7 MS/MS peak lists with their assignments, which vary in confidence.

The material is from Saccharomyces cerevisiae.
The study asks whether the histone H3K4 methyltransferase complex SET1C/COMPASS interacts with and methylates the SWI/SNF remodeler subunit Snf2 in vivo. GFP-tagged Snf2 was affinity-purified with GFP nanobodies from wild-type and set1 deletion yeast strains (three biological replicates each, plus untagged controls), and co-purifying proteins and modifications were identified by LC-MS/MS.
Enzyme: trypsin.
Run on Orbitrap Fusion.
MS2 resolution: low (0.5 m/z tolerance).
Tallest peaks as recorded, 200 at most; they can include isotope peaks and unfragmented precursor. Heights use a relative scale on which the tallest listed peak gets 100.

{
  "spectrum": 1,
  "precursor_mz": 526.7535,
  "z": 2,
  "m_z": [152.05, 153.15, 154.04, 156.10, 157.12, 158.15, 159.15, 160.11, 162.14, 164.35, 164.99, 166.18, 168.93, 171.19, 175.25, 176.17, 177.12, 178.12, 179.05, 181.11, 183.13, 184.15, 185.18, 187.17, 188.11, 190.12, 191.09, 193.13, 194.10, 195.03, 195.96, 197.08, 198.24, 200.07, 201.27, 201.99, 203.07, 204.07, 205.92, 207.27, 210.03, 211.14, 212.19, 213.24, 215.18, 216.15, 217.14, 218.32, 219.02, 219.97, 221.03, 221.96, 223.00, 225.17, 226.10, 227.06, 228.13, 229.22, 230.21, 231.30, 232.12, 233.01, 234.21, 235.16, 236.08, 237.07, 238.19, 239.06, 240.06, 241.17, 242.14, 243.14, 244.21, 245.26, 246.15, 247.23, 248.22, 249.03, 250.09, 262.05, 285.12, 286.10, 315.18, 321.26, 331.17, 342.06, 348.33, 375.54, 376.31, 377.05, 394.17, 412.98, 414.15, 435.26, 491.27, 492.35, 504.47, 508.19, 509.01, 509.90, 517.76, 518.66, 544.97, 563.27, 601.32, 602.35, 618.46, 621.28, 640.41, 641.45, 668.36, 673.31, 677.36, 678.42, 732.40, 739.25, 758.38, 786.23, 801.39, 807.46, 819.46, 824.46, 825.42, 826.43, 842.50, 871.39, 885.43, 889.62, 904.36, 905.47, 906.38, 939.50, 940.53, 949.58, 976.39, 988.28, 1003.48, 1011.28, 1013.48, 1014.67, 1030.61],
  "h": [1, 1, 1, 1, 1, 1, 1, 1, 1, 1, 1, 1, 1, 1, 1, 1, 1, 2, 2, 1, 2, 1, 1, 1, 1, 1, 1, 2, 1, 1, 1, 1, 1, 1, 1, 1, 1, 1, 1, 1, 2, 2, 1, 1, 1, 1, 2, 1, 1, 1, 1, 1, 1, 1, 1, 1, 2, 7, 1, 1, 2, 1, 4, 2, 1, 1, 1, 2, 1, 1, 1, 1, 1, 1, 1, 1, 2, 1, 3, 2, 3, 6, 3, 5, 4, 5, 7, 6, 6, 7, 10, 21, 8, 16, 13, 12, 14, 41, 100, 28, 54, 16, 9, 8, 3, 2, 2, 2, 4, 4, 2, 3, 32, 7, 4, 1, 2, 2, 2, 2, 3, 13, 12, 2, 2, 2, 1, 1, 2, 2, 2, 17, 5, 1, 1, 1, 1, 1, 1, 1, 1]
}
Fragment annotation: 234.21 (y2 +SK), 321.26 (y3 +S), 435.26 (y4 +N), 563.27 (y5 +Q), 677.36 (y6 +N), 824.46 (y7 +F), 412.98 (y7^2), 939.50 (y8 +N[Deamidated]), 229.22 (b2 +LN[Deamidated]), 376.31 (b3 +F), 618.46 (b5 +NQ), 732.40 (b6 +N), 819.46 (b7 +S), 217.14 (y2-17), 807.46 (y7-17), 601.32 (b5-17), 801.39 (b7-18), 348.33 (a3), 517.76 (precursor-18^2), 678.42 (y6 iso1), 940.53 (y8 iso1)
Leading candidate: LN[Deamidated]FNQNSSK
ID confidence: 0.95
Next best: -
Intensity explained: 36%
Observed mass: 1051.492 Da

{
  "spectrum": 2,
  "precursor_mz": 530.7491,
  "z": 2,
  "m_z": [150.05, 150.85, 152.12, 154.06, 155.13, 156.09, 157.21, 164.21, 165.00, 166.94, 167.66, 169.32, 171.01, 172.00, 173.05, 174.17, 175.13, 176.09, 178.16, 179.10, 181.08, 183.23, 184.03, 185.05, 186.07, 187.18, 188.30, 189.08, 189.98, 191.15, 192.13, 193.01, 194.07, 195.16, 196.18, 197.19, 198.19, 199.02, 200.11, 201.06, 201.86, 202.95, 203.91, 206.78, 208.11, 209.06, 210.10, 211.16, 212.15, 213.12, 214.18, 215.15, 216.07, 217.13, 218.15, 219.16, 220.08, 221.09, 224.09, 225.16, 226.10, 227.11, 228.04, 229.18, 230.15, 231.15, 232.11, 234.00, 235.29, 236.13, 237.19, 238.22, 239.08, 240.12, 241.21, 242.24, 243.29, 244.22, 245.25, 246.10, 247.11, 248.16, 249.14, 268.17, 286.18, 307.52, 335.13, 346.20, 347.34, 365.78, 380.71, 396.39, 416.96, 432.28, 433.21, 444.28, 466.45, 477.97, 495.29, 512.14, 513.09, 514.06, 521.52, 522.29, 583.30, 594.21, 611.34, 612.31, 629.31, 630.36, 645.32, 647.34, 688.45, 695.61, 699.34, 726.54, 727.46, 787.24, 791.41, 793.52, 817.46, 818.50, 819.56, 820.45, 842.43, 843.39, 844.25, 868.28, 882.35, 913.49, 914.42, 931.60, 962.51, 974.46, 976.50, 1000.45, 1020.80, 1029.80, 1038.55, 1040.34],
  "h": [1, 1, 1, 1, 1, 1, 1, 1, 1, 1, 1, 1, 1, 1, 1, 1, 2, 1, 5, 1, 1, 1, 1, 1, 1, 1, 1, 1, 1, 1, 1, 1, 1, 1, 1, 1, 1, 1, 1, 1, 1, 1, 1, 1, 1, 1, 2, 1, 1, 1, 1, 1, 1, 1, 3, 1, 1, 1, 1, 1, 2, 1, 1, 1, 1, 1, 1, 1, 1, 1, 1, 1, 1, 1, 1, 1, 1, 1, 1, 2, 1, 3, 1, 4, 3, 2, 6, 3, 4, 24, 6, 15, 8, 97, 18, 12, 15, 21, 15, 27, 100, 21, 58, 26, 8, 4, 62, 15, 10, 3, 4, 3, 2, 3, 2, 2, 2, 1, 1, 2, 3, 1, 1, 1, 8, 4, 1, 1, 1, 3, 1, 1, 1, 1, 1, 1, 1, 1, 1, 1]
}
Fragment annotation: 248.16 (y2 +TK), 335.13 (y3 +S), 432.28 (y4 +P), 645.32 (y6 +NV), 817.46 (y7 +D[Carbamidomethyl]), 466.45 (y8^2 +N), 629.31 (b5), 726.54 (b6 +P), 913.49 (y8-18), 512.14 (b4-18), 513.09 (b4-17), 611.34 (b5-18), 521.52 (precursor-18^2), 433.21 (y4 iso1), 514.06 (b4-17 iso1), 630.36 (b5 iso1), 818.50 (y7 iso1)
Leading candidate: END[Carbamidomethyl]NVPSTK
ID confidence: 0.75
Next best: -
Observed mass: 1059.484 Da

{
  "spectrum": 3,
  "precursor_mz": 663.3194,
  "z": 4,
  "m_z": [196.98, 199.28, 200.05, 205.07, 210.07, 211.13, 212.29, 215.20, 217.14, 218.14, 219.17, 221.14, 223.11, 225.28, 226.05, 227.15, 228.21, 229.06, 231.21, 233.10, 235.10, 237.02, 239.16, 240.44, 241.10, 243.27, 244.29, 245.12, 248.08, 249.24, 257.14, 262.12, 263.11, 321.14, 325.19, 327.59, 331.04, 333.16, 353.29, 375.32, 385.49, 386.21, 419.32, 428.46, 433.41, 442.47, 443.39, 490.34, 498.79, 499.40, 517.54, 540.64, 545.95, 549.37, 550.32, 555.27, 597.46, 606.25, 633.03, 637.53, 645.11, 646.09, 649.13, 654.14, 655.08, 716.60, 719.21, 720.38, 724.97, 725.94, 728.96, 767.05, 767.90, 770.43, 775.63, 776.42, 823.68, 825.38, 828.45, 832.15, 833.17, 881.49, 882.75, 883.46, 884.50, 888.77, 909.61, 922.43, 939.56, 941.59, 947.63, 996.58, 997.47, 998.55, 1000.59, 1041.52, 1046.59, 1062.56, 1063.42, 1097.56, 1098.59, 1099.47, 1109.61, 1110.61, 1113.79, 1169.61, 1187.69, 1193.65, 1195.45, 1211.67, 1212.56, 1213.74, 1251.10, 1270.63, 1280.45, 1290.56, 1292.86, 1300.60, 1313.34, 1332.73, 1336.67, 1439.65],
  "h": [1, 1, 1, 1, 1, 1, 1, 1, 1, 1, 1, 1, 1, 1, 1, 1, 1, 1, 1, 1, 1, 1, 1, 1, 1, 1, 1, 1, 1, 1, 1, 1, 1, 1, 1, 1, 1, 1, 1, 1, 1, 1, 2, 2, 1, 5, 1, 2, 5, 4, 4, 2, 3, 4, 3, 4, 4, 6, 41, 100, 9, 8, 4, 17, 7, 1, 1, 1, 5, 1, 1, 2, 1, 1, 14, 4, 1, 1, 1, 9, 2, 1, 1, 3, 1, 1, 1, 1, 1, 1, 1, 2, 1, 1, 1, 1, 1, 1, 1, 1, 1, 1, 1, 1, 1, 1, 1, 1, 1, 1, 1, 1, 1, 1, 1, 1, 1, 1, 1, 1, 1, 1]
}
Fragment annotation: 883.46 (b7), 442.47 (b7^2), 996.58 (b8 +L), 498.79 (b8^2), 549.37 (b9^2 +T), 606.25 (b10^2 +N), 884.50 (b7 iso1), 997.47 (b8 iso1)
Leading candidate: YIHLNELLTND[Carbamidomethyl]ESAFENLMGNR
ID confidence: 0.15
Next best: YIHLNELLTNDE[Carbamidomethyl]SAFENLMGNR, 0.15
Observed mass: 2649.248 Da

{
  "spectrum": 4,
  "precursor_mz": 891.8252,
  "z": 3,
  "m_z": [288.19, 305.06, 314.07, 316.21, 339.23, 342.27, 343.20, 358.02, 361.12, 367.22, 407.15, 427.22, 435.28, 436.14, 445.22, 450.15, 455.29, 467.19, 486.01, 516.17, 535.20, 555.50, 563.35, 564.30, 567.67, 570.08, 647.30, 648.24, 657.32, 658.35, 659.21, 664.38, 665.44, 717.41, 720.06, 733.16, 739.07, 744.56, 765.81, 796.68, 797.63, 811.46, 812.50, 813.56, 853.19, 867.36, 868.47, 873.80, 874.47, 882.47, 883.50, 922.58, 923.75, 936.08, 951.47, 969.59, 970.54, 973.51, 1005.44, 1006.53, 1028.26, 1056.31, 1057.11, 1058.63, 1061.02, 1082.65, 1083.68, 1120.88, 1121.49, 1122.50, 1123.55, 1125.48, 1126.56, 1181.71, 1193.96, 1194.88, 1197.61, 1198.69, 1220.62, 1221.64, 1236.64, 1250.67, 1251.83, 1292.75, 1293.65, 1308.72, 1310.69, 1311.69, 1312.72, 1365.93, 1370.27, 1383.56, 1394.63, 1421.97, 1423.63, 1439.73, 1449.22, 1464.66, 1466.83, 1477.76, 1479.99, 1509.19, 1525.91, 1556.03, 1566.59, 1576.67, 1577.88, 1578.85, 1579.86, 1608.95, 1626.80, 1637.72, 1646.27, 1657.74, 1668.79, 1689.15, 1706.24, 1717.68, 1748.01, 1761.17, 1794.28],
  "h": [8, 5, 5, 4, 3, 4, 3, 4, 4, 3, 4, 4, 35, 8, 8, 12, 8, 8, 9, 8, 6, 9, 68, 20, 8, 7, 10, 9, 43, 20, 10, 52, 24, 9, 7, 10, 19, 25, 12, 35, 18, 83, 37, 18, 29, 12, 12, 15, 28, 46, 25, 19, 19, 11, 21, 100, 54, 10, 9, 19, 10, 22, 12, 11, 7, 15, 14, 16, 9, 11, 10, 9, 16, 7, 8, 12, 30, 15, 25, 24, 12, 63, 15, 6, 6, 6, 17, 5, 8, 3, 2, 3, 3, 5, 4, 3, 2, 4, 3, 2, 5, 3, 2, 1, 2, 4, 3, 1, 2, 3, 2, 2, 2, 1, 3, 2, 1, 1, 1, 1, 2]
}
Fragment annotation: 288.19 (y2 +LR), 435.28 (y3 +F), 563.35 (y4 +Q), 664.38 (y5 +T), 811.46 (y6 +F), 882.47 (y7 +A), 969.59 (y8 +S), 1082.65 (y9 +I), 1197.61 (y10 +D), 1310.69 (y11 +I), 314.07 (b3 +AEL), 427.22 (b4 +I), 555.50 (b5 +K), 1250.67 (b11), 739.07 (b13^2 +II), 796.68 (b14^2 +D), 853.19 (b15^2 +I), 1005.44 (b18^2 +SAF), 1056.31 (b19^2 +T), 951.47 (y8-18), 436.14 (y3 iso1), 564.30 (y4 iso1), 665.44 (y5 iso1), 812.50 (y6 iso1), 883.50 (y7 iso1), 970.54 (y8 iso1), 1198.69 (y10 iso1), 1251.83 (b11 iso1), 1311.69 (y11 iso1)
Leading candidate: AELIKPIQNGE[Carbamidomethyl]IIDISAFTQFLR
ID confidence: 0.50
Next best: AELIK[Carbamidomethyl]PIQNGEIIDISAFTQFLR, 0.05
Observed mass: 2672.454 Da

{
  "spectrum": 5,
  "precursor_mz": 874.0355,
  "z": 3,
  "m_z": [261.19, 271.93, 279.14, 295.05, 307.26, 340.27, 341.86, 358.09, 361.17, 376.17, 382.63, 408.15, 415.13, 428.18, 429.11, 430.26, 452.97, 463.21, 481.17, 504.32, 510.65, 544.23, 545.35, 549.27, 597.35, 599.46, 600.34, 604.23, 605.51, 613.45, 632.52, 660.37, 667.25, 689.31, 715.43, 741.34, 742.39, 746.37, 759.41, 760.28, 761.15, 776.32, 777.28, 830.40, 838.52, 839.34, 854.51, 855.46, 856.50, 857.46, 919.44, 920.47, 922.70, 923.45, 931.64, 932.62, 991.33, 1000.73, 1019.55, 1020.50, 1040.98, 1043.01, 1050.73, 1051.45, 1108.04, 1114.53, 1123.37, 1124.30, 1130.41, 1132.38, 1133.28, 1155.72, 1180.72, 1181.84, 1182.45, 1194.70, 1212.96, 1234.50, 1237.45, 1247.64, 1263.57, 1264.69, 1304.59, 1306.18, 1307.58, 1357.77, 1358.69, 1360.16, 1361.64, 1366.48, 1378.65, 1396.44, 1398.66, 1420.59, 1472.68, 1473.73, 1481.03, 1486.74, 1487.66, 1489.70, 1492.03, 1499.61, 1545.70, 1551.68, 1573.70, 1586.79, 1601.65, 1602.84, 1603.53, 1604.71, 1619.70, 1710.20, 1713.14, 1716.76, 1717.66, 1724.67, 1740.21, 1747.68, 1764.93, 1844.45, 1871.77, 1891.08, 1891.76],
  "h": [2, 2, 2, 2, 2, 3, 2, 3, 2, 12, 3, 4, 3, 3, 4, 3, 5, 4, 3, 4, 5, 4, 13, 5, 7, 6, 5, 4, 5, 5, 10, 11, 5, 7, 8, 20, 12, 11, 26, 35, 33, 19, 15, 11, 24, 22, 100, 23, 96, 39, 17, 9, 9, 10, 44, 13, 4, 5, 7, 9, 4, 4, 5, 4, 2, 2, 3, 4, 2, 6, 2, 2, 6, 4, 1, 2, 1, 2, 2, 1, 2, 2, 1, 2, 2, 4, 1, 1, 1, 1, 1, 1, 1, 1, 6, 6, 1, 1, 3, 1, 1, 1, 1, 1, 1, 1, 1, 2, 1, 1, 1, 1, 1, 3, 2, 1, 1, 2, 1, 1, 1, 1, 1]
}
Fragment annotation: 376.17 (y4), 605.51 (y6 +ND), 1019.55 (y10), 1263.57 (y12 +DE), 632.52 (y12^2), 931.64 (y18^2), 1050.73 (y20^2 +TH), 279.14 (b2 +YD), 408.15 (b3 +E), 759.41 (b6 +ITH), 856.50 (b7 +P), 1357.77 (b12), 1472.68 (b13 +D), 1180.72 (b21^2), 715.43 (y7-18), 830.40 (y8-18), 922.70 (y18-18^2), 604.23 (b5-18), 741.34 (b6-18), 838.52 (b7-18), 742.39 (b6-18 iso1), 857.46 (b7 iso1), 1264.69 (y12 iso1), 1358.69 (b12 iso1), 1473.73 (b13 iso1)
Leading candidate: YDEITHPPSTTDDENGDKNDN[Deamidated]GGK
ID confidence: 0.70
Next best: YDEITHPPSTTDDEN[Deamidated]GDKNDNGGK, 0.20
Observed mass: 2619.085 Da

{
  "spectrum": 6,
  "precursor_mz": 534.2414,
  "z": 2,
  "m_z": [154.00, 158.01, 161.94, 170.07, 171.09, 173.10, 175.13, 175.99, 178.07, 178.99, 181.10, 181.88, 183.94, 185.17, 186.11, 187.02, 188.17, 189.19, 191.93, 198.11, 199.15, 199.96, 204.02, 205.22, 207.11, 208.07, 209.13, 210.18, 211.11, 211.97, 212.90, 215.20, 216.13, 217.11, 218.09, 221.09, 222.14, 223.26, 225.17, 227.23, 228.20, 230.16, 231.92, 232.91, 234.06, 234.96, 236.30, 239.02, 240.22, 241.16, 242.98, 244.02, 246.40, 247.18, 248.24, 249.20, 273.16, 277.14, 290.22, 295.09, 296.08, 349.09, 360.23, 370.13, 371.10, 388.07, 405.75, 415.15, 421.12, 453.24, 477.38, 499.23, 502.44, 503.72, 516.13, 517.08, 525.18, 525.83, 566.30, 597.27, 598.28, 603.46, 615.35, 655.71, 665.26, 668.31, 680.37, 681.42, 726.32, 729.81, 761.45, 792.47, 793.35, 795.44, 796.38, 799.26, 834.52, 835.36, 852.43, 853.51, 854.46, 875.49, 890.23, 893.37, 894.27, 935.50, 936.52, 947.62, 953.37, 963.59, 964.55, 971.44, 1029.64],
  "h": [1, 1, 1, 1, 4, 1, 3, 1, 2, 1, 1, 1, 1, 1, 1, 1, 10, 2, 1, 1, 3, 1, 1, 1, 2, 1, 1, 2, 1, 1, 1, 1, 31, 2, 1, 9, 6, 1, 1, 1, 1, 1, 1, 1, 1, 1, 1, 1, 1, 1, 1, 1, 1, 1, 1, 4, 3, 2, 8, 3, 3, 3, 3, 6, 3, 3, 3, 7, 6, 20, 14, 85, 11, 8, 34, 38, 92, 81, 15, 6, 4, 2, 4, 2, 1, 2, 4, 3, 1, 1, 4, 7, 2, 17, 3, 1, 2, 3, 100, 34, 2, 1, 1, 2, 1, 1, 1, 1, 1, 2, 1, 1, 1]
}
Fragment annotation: 175.13 (y1 +R), 290.22 (y2 +D), 453.24 (y3 +Y), 566.30 (y4 +L), 680.37 (y5 +N), 795.44 (y6 +N[Deamidated]), 852.43 (y7 +G), 477.38 (y8^2 +T), 216.13 (b2 +NT), 388.07 (b4 +GN[Deamidated]), 615.35 (b6 +NL), 834.52 (y7-18), 835.36 (y7-17), 199.15 (b2-17), 370.13 (b4-18), 597.27 (b6-18), 761.45 (b7-17), 188.17 (a2), 360.23 (a4), 525.18 (precursor-18^2), 796.38 (y6 iso1), 853.51 (y7 iso1)
Leading candidate: NTGN[Deamidated]NLYDR
ID confidence: 0.95
Next best: -
Intensity explained: 50%
Observed mass: 1066.468 Da

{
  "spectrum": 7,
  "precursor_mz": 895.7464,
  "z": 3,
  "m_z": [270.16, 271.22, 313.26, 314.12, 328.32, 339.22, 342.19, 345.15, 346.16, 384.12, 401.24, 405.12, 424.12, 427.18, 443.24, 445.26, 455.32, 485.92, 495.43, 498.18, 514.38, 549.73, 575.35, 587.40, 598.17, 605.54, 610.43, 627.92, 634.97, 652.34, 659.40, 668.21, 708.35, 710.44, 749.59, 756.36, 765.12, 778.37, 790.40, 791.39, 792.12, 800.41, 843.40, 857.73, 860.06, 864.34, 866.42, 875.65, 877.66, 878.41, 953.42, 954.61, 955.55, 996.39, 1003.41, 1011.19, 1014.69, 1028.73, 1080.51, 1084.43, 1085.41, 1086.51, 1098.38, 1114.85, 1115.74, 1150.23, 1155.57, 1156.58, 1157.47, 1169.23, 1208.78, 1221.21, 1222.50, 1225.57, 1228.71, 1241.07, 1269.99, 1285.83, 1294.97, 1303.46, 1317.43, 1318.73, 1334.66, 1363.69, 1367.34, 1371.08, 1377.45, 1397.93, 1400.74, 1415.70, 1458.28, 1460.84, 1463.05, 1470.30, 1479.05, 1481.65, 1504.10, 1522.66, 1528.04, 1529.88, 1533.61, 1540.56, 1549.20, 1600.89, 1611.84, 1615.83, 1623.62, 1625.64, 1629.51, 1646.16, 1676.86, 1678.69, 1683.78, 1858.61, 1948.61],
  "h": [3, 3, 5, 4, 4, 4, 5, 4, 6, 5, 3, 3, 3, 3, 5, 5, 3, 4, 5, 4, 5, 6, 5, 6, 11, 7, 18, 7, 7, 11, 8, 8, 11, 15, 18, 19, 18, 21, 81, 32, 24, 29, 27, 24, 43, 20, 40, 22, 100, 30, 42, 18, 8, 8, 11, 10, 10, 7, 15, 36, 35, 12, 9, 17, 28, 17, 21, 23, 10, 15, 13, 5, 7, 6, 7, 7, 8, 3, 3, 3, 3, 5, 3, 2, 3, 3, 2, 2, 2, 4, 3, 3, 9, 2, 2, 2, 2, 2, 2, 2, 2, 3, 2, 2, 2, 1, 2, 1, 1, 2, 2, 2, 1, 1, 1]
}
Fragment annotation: 953.42 (y8), 1084.43 (y9 +M), 1155.57 (y10 +A), 634.97 (y11^2 +L), 1114.85 (y20^2), 1228.71 (y22^2 +NI), 1285.83 (y23^2 +N), 342.19 (b3 +INN), 455.32 (b4 +I), 1415.70 (b13), 708.35 (b13^2), 765.12 (b14^2 +L), 1169.23 (b21^2), 1225.57 (b22^2 +L), 996.39 (b9-17), 756.36 (b14-17^2 or b14-18^2), 800.41 (y14^2 or b15^2), 857.73 (y23^3 or b16-17^2), 954.61 (y8 iso1)
Leading candidate: INNISAEDRADTDLAMNDDDFLSK as its M+2 isotope
ID confidence: 0.99
Next best: -
Intensity explained: 24%
Observed mass: 2684.217 Da (M+2 peak)